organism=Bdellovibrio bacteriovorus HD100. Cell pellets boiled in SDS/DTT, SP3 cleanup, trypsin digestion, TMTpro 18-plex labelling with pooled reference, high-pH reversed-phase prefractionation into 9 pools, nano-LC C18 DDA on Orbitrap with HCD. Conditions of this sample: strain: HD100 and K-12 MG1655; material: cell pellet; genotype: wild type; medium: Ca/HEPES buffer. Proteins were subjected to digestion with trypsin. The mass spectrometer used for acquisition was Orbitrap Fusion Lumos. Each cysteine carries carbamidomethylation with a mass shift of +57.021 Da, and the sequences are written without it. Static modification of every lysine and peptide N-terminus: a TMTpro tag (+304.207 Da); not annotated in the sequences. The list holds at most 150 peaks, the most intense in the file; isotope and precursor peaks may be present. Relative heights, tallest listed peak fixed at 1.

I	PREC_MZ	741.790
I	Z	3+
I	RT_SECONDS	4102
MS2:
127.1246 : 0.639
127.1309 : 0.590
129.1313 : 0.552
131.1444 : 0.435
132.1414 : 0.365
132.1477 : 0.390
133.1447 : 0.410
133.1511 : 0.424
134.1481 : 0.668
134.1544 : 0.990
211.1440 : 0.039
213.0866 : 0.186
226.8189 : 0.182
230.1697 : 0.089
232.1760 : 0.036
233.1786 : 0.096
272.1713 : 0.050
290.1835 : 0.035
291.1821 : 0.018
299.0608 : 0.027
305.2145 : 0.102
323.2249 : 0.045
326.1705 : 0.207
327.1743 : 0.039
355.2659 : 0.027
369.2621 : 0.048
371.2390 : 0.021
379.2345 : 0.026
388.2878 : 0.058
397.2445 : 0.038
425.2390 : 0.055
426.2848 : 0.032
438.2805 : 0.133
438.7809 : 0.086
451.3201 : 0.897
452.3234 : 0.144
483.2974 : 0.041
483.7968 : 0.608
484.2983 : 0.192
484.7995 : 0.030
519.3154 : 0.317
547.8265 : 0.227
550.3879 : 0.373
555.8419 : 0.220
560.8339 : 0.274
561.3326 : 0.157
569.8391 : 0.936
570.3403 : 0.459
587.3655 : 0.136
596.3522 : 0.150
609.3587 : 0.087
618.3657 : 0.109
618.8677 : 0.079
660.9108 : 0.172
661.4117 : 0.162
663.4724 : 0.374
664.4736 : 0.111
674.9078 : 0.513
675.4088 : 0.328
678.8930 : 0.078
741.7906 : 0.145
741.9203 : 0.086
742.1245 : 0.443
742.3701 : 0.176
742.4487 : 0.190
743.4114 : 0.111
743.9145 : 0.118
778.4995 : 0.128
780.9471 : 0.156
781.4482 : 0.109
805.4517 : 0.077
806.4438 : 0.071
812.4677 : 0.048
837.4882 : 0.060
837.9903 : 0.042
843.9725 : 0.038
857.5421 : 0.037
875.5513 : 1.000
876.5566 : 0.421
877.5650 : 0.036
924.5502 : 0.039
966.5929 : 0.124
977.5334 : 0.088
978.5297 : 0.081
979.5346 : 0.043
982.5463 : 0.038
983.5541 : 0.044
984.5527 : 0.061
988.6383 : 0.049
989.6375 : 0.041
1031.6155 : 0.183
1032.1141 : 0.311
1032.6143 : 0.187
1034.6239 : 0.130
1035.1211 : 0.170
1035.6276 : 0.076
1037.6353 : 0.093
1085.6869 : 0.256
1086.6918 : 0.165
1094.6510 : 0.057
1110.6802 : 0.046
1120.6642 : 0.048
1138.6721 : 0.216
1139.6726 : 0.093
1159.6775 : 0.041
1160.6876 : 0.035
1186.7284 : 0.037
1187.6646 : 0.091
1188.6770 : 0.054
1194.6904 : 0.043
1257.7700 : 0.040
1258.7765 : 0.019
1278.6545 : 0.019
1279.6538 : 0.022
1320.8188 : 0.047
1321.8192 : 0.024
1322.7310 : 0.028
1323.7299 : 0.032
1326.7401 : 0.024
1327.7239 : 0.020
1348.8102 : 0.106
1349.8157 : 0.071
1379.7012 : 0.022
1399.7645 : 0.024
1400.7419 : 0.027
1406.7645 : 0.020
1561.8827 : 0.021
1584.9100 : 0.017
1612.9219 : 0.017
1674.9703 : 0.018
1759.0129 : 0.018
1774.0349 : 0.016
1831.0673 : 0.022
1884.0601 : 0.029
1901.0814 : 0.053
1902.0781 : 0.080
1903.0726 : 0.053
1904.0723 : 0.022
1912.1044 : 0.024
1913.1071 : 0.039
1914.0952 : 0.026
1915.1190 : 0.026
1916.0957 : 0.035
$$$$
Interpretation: KNDATPLPDLVK
Confidence: very strong, 99%
Could also be: none close
Intensity explained: 73%
Protein: HPt domain-containing protein (Bd0301, Q6MR00)
Position in protein: 76-87
Protein's organism: Bdellovibrio bacteriovorus
Assigned peaks:
ion	m/z
reporter	127.1246
reporter	127.1309
reporter	129.1313
reporter	131.1444
reporter	132.1414
reporter	132.1477
reporter	133.1447
reporter	133.1511
reporter	134.1481
reporter	134.1544
internal PL	211.1440
internal PD	213.0866
whole tag	305.2145
internal LPD	326.1705
internal LPD iso1	327.1743
b1^2	369.2621
internal PDLV	425.2390
b2^2	426.2848
y5^2	438.2805
y5^2 iso1	438.7809
y1	451.3201
y1 iso1	452.3234
b3^2	483.7968
b3^2 iso1	484.2983
b3^2 iso2	484.7995
b4^2	519.3154
y2	550.3879
b5-H2O^2	560.8339
b5-H2O^2 iso1	561.3326
b5^2	569.8391
b5^2 iso1	570.3403
b6-H2O^2	609.3587
b6^2	618.3657
b6^2 iso1	618.8677
y3	663.4724
y3 iso1	664.4736
b7^2	674.9078
b7^2 iso1	675.4088
p^3	741.7906
y4	778.4995
b9^2	780.9471
b9^2 iso1	781.4482
b10^2	837.4882
b10^2 iso1	837.9903
y5-H2O	857.5421
y5	875.5513
y5 iso1	876.5566
y5 iso2	877.5650
b3	966.5929
y6	988.6383
y6 iso1	989.6375
y7	1085.6869
y7 iso1	1086.6918
a5	1110.6802
b5-H2O	1120.6642
b5	1138.6721
b5 iso1	1139.6726
y8	1186.7284
y9	1257.7700
y9 iso1	1258.7765
a7	1320.8188
a7 iso1	1321.8192
b7	1348.8102
b7 iso1	1349.8157